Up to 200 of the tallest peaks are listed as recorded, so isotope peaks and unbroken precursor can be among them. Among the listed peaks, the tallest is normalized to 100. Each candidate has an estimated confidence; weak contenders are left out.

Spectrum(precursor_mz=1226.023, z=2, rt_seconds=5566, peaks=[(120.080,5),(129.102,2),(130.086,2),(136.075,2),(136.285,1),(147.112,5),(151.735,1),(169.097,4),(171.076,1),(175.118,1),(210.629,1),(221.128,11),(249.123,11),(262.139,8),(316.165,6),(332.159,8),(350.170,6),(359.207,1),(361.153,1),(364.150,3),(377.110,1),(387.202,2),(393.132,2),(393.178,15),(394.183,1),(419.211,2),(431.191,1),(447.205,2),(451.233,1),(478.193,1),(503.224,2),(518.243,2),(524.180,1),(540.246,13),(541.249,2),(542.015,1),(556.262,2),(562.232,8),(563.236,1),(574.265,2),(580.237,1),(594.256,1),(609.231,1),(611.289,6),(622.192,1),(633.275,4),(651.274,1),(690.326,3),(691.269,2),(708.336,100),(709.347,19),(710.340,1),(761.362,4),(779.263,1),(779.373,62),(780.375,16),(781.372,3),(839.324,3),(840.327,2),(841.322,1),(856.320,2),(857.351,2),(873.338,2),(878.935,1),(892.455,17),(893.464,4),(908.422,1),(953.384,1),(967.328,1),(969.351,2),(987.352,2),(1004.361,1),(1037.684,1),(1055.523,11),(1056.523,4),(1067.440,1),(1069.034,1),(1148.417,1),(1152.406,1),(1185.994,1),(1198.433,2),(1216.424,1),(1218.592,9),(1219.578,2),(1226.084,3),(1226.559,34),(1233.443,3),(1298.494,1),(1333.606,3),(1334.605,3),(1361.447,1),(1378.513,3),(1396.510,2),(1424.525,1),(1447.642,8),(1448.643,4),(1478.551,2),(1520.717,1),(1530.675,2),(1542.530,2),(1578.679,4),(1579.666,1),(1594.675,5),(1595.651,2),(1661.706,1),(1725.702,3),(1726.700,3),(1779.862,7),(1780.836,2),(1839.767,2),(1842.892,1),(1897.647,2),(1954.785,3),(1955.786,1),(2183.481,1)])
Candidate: TFTFDNM[Oxidation]MNDYYIAPAFMDK (0.50) / TFTFDNMM[Oxidation]NDYYIAPAFMDK (0.45)
The peaks do not settle the modification site.
Precursor neutral mass: 2450.031 Da
Identified fragments (best match):
  120.080 F immonium
  129.102 y1-H2O
  130.086 y1-NH3
  136.075 Y immonium
  147.112 y1
  169.097 internal AP
  221.128 a2
  249.123 b2
  262.139 y2
  316.165 internal PAF
  332.159 b3-H2O
  350.170 b3
  364.150 internal TFD
  377.110 internal DNM[Oxidation]
  387.202 internal APAF
  393.178 y3
  394.183 y3 iso1
  447.205 internal PAFM
  478.193 internal TFDN
  524.180 internal FDNM[Oxidation]
  540.246 y4
  541.249 y4 iso1
  562.232 internal PAFMD
  563.236 internal PAFMD iso1
  594.256 b5-H2O
  611.289 y5
  690.326 y6-H2O
  708.336 y6
  761.362 y7-H2O
  779.373 y7
  780.375 y7 iso1
  781.372 y7 iso2
  856.320 b7-NH3
  873.338 b7
  892.455 y8
  893.464 y8 iso1
  987.352 b8-NH3
  1055.523 y9
  1056.523 y9 iso1
  1216.424 b10-NH3
  1218.592 y10
  1233.443 b10
  1333.606 y11
  1334.605 y11 iso1
  1378.513 b11-H2O
  1396.510 b11
  1447.642 y12
  1448.643 y12 iso1
  1542.530 b12-NH3
  1578.679 y13
  1725.702 y14
  1726.700 y14 iso1
  1839.767 y15
  1954.785 y16
  1955.786 y16 iso1

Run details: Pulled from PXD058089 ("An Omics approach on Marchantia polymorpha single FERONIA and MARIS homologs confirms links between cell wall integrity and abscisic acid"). The sample derives from Marchantia polymorpha. The sample: run type: fraction series; material: thallus with rhizoids; pooled conditions: Tak-1, Tak-2, Mpfer-1, Mpmri-1; extract: strong cation exchange fractionation; fraction: SCX fraction 7. Proteins were proteolysed with trypsin. The mass spectrometer used was Q Exactive Plus, with HCD as the fragmentation method.